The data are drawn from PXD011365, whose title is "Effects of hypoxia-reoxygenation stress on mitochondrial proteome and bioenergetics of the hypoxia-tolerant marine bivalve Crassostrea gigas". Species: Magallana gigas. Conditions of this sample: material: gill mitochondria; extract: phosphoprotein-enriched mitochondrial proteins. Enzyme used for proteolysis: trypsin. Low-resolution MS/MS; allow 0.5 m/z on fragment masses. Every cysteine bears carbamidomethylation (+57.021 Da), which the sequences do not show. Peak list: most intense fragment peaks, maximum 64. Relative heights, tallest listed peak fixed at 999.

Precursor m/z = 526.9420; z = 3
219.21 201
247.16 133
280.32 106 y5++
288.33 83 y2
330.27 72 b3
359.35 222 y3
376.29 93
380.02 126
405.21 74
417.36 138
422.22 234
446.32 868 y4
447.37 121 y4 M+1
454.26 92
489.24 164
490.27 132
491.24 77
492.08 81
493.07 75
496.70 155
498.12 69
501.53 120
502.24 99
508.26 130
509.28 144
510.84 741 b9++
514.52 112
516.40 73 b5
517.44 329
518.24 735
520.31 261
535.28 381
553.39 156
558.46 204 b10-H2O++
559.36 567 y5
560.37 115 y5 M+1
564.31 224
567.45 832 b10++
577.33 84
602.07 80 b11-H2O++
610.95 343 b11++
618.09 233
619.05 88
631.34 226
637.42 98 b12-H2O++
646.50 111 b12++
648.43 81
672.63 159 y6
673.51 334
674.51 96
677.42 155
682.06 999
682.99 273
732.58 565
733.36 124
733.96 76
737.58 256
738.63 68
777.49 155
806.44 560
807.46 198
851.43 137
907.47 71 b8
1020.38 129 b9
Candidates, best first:
* SNKGEFDELISALR, 0.99
Chemical formula: C68H111N19O24
Error: -0.5 ppm
Backbone bonds with an ion: 7 of 13
Neutral mass: 1577.804 Da
Residues the ladder does not order: S1-K3, G4-E5, F6-E8, L13-R14